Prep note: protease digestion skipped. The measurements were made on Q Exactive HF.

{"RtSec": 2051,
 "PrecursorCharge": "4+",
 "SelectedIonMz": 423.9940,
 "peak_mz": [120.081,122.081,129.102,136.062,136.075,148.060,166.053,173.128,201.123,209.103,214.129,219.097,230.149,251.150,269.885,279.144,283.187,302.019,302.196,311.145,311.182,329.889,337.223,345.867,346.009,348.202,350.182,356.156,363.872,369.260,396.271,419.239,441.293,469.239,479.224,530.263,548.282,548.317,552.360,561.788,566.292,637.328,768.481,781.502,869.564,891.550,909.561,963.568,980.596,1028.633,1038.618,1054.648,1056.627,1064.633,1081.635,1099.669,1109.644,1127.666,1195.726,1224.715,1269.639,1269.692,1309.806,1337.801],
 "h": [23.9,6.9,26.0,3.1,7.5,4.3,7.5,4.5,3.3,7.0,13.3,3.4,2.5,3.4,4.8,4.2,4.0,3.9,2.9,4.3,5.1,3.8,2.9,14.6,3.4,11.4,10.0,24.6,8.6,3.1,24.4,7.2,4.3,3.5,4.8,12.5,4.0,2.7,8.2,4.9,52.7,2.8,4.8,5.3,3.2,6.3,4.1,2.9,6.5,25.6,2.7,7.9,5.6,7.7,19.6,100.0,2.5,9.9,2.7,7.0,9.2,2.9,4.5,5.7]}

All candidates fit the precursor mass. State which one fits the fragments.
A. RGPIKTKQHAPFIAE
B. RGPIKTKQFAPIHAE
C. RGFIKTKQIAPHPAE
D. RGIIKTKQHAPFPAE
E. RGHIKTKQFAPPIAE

Pick B, RGPIKTKQFAPIHAE.

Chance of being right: 0.99
What each peak is: 120.081 (imm F), 148.060 (y1+), 214.129 (b2+), 219.097 (y2+), 283.187 (a3+), 311.182 (b3+), 348.202 (internal PIH), 356.156 (y3+), 419.239 (internal APIH), 469.239 (y4+), 548.282 (y5-H2O+), 552.360 (b5+), 566.292 (y5+), 637.328 (y6+), 781.502 (b7+), 891.550 (b8-H2O+), 909.561 (b8+), 1028.633 (a9+), 1038.618 (b9-H2O+), 1056.627 (b9+), 1099.669 (a10+), 1127.666 (b10+), 1224.715 (b11+), 1269.692 (y11+), 1309.806 (a12+), 1337.801 (b12+)